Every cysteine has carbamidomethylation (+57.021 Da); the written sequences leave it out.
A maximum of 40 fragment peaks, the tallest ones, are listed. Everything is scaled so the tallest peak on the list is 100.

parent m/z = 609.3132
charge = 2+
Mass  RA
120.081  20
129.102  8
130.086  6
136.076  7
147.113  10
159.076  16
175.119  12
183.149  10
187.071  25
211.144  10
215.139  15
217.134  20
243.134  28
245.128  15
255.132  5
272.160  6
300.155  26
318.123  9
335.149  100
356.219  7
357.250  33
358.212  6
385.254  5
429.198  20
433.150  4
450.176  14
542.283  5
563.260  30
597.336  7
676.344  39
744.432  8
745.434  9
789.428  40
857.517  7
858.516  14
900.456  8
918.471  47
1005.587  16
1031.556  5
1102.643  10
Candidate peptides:
1) DAIELILDCR: near certain, 99%
Modified residues: only the fixed ones | Theoretical neutral mass: 1216.6122 Da | Intensity explained: 67% | Cleavages seen: 8 of 9 | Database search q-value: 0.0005 | Measured neutral mass: 1216.612 Da | Residues whose order the peaks leave open: D1-A2
Labelled peaks: {"175.119": "y1", "335.149": "y2", "450.176": "y3", "563.260": "y4", "676.344": "y5", "789.428": "y6", "918.471": "y7", "1031.556": "y8", "187.071": "b2", "300.155": "b3", "429.198": "b4", "542.283": "b5", "318.123": "y2-17", "433.150": "y3-17", "900.456": "y7-18", "159.076": "a2", "272.160": "a3", "215.139": "internal IE-28", "243.134": "internal IE", "356.219": "internal IEL"}

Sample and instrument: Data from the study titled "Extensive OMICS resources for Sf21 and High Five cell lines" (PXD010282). Species listed for the study: Spodoptera frugiperda and Trichoplusia ni. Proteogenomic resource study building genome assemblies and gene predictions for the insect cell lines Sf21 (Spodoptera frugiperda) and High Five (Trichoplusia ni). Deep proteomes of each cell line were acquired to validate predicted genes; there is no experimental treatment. Conditions of this sample: strain: Sf21; material: cells; extract: tryptic peptides, high pH reversed-phase prefractionated; method: MaxQuant Andromeda peak list, HCD FTMS. Proteolysis was carried out with trypsin. Fragment peaks have been charge-reduced to 1+ wherever their charge could be determined.